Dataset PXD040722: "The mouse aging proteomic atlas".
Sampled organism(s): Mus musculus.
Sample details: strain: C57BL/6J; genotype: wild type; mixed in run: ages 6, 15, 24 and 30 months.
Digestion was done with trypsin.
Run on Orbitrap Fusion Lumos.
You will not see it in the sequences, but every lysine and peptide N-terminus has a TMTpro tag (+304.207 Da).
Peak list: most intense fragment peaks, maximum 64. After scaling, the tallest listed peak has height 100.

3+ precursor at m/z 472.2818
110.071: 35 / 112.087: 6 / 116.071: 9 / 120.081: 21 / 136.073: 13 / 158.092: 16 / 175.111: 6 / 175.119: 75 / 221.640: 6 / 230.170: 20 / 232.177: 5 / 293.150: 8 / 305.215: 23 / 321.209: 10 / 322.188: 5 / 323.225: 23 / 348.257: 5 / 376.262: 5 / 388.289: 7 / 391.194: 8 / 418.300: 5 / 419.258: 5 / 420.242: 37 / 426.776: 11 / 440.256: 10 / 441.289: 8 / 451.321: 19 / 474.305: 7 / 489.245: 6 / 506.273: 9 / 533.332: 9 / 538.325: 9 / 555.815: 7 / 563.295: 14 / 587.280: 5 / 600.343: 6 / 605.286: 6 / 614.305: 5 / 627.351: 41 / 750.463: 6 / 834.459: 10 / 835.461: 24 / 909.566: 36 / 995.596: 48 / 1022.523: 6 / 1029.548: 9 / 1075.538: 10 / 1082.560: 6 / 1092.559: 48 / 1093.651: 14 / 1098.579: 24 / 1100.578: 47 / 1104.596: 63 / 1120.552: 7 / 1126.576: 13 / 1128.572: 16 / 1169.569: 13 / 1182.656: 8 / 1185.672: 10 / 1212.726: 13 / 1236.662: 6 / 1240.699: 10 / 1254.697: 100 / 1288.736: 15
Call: DKGPSFR (98%)
Chemical formula: C51[13C]14H105N13[15N]4O17 | Monoisotopic mass: 1413.8225 Da | Cleavages seen: 5 of 6 | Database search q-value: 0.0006 | Source protein: Myotubularin-related protein 5 (Sbf1, Q6ZPE2) | Location: 1043-1049 | Measured neutral mass: 1413.824 Da
Interpreted peaks:
y1 175.119
y2 322.188
y4 506.273
y5 563.295
y6 995.596
b1 420.242
b2²⁺ 426.776
b3 909.566
b5 1093.651
y1-NH3 158.092
y4-NH3 489.245
b5-H2O²⁺ 538.325
imm. R-NH3 112.087
imm. F 120.081
cleaved tag 305.215